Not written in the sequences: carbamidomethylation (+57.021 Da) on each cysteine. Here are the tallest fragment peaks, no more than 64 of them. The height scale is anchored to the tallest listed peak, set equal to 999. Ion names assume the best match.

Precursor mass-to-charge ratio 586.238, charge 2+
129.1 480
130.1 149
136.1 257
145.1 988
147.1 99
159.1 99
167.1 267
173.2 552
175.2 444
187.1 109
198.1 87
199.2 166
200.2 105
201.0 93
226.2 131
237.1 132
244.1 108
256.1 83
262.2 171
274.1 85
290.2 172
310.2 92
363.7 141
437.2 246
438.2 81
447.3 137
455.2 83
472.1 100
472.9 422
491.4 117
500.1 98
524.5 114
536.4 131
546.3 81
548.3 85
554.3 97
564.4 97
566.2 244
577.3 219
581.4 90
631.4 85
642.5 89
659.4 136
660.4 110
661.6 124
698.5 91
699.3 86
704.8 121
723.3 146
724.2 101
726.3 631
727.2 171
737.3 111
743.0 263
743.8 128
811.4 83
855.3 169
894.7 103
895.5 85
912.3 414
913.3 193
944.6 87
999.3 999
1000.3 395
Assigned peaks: 175.2 (y1 +R), 290.2 (y2 +D), 437.2 (y3 +F), 566.2 (y4 +E), 726.3 (y5 +C), 363.7 (y5²⁺), 855.3 (y6 +E), 912.3 (y7 +G), 999.3 (y8 +S), 500.1 (y8²⁺), 173.2 (b2 +TA), 548.3 (y4-H2O), 145.1 (a2), 577.3 (parent-H2O²⁺), 438.2 (y3 13C), 727.2 (y5 13C), 913.3 (y7 13C), 1000.3 (y8 13C)
Assignment: TASGECEFDR
Match confidence: near certain
Molecular formula: C46H70N14O20S | Matched intensity: 50% | Order not fixed by the main ion series: T1-A2

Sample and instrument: The sample was obtained from Plasmodium berghei anka. Recorded for this sample: strain: ANKA. The fragment scans are low resolution (about ±0.5 m/z).